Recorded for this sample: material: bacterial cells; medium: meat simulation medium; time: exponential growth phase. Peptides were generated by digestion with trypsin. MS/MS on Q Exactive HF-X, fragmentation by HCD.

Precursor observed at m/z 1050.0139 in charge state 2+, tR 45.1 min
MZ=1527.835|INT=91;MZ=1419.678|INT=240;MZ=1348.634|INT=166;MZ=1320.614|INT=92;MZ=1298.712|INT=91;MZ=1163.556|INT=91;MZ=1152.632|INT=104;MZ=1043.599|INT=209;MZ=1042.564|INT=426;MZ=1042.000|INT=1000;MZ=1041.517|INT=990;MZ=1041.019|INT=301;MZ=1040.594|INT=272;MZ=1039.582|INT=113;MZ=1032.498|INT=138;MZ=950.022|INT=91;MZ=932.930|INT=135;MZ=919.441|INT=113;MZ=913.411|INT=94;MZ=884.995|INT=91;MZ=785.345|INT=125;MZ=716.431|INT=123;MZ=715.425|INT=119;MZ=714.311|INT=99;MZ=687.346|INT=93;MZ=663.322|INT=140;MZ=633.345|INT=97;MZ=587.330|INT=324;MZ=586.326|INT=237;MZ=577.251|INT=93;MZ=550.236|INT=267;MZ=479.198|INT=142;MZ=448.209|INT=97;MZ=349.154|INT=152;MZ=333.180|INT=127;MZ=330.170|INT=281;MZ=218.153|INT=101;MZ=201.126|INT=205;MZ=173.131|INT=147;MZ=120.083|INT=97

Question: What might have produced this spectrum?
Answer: QGYFALANAIHQAHEDDAK
Estimated confidence: high, 99%
Not ruled out: none in contention

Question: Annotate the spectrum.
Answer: 218.15 (y(2) +AK) | 333.18 (y(3) +D) | 448.21 (y(4) +D) | 577.25 (y(5) +E) | 714.31 (y(6) +H) | 785.35 (y(7) +A) | 913.41 (y(8) +Q) | 1163.56 (y(10) +IH) | 1348.63 (y(12) +NA) | 1419.68 (y(13) +A) | 349.15 (b(3) +QGY) | 201.13 (y(2)-NH3) | 479.20 (b(4)-NH3) | 550.24 (b(5)-NH3) | 663.32 (b(6)-NH3) | 919.44 (b(9)-NH3) | 932.93 (b(17)-NH3^2+) | 120.08 (F immonium)

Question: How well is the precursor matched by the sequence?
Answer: Error in ppm: +12.6 (calculated m/z 1050.0007).

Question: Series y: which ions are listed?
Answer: y2, y3, y4, y5, y6, y7, y8, y10, y12 and y13.

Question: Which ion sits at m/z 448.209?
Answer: You are looking at y(4) at m/z 448.209, which corresponds to the last 4 residues (DDAK), charge 1+.

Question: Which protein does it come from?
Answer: Universal stress protein (KII88_02710, A0AB35FY81, Leuconostoc gelidum), residues 25 to 43 (other genes whose proteins hold it: 1).